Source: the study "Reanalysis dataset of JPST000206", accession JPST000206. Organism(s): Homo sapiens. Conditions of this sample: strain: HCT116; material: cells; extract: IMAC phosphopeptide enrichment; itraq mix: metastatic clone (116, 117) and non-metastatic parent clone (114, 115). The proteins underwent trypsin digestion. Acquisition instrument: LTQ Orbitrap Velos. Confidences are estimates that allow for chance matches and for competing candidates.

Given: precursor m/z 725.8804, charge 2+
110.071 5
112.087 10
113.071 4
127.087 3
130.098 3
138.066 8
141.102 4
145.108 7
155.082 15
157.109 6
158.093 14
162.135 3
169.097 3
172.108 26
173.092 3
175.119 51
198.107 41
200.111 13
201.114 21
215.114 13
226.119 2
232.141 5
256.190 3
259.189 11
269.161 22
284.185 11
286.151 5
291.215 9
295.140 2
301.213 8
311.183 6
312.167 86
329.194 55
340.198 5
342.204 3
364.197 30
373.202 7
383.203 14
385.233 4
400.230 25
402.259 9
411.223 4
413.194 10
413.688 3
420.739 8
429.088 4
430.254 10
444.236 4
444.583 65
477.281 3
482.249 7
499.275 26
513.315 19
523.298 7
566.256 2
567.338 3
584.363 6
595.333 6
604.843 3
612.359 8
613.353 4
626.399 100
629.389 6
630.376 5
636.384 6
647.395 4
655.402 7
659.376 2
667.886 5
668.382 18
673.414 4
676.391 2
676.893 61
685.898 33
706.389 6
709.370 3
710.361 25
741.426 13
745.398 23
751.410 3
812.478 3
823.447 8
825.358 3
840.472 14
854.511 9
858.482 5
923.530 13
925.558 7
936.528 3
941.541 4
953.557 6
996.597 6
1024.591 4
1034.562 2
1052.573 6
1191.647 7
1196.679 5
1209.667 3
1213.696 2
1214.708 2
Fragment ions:
626.399 y6+
312.167 y3-NH3+
676.893 parent-H3PO4++
329.194 y3+
175.119 y1+
364.197 b5-H3PO4++
499.275 b3-H3PO4+
400.230 y4+
513.315 y5+
155.082 int(PG)
158.093 y1-NH3+
383.203 y4-NH3+
840.472 b6-H3PO4+
741.426 y7+
923.530 y9-H3PO4+
215.114 y2-NH3+
430.254 b2+
112.087 imm. R-NH3
854.511 y8+
402.259 a2+
612.359 b4-H3PO4+
420.739 b6-H3PO4++
301.213 b1+
145.108 cleaved tag
953.557 b7-H3PO4+
1052.573 y10-H3PO4+
157.109 y1-H2O+
311.183 y3-H2O+
232.141 y2+
1024.591 b8-H3PO4+
613.353 b4-H3PO4+ iso1
141.102 int(AP-CO)
477.281 b7-H3PO4++
169.097 int(AP)
342.204 int(LDI)
825.358 b5+
127.087 int(PG-CO)
226.119 int(APG)
Candidate: [iTRAQ4plex]-RES[Phospho]LDILAPGR - near certain, 99%
Calculated mass: 1449.7463 Da
Precursor error: -0.0 ppm
Intensity explained: 55%
Cleavages seen: 10 of 10
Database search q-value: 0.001